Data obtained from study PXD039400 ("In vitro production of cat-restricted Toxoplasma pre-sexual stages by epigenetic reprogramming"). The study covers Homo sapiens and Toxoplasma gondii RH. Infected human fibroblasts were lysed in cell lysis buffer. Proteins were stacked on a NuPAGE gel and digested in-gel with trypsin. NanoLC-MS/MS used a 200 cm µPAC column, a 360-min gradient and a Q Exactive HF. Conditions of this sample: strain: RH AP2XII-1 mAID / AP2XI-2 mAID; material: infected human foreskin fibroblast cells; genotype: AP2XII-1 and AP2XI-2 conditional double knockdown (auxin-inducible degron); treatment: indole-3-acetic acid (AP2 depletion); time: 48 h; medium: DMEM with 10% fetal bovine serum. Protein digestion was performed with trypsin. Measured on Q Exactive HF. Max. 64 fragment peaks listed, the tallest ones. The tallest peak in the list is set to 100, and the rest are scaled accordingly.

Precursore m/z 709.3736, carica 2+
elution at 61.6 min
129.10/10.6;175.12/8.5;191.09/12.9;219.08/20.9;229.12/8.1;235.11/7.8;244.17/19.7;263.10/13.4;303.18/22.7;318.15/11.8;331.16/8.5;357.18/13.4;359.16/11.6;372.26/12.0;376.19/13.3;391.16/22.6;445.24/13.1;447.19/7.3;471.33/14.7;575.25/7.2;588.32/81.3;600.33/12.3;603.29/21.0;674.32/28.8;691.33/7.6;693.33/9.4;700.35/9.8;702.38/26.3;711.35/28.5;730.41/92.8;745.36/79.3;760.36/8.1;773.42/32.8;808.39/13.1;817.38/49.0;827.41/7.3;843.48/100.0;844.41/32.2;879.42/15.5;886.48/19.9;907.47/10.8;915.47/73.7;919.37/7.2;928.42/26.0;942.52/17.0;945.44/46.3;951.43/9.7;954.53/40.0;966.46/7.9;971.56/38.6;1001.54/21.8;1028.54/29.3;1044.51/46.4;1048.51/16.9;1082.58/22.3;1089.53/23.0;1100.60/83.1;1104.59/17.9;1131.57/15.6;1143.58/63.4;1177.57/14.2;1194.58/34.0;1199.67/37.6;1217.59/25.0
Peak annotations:
244.17: y2
372.26: y3
471.33: y4
730.41: y7
971.56: y9
1100.60: y10
1199.67: y11
600.33: y11(2+)
219.08: b2
318.15: b3
447.19: b4
575.25: b5
745.36: b7
129.10: y1-18
954.53: y9-17
1082.58: y10-18
191.09: a2
357.18: int. VEQ
359.16: int. GSDV
Proposed peptides: {"SMVEQLGSDVKPK": "99%"}
Chemical formula: C60H104N16O21S | Theoretical neutral mass: 1416.7283 Da | Precursor error: +3.1 ppm | Cleavages seen: 9 of 12 | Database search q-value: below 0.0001 | Measured neutral mass: 1416.733 Da
Probable co-eluting peptide: FQDLAVAAGGADQR (2+, m/z 709.85): y1 175.12, y2 303.18, b3 391.16, y6 603.29, y7 674.32, y10 915.47, y12 1143.58